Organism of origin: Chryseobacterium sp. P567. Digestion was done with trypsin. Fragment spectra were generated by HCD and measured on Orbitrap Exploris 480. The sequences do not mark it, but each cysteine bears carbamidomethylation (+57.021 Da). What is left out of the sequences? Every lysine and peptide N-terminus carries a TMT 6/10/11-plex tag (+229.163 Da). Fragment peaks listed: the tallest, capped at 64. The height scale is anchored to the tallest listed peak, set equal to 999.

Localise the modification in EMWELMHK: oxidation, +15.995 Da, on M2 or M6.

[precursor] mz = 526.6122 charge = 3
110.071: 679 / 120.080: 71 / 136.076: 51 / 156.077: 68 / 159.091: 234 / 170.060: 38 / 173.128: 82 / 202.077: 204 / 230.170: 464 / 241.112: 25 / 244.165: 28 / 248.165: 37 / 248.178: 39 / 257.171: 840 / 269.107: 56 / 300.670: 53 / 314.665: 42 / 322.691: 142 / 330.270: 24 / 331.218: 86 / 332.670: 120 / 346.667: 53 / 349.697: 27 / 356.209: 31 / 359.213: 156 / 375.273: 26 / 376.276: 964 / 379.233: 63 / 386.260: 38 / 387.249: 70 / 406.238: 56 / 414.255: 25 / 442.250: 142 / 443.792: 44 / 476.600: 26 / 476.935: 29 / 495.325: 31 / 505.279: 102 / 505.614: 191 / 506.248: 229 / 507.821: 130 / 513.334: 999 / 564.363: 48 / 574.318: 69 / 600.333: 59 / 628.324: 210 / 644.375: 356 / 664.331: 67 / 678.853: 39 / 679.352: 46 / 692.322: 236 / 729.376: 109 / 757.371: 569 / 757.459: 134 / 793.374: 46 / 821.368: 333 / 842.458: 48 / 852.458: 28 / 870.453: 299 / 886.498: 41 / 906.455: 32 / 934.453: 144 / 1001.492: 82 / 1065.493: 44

y3 at 644.375, b3 at 692.322 and b4 at 821.368 will fit M2 but will not fit M6. The modification lies on M2, hence EM[Oxidation]WELMHK.

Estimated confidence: 0.99
What each peak is: 376.276 -> y1; 513.334 -> y2; 257.171 -> y2(2+); 644.375 -> y3; 322.691 -> y3(2+); 757.459 -> y4; 379.233 -> y4(2+); 886.498 -> y5; 359.213 -> b1; 506.248 -> b2; 692.322 -> b3; 821.368 -> b4; 934.453 -> b5; 1065.493 -> b6; 495.325 -> y2-H2O; 442.250 -> b2-CH4SO; 757.371 -> b4-CH4SO; 870.453 -> b5-CH4SO; 1001.492 -> b6-CH4SO; 331.218 -> a1; 664.331 -> a3; 793.374 -> a4; 906.455 -> a5; 505.279 -> precursor-CH4SO(3+); 241.112 -> int MH-CO; 269.107 -> int MH; 110.071 -> H immonium; 159.091 -> W immonium; 230.170 -> tag ion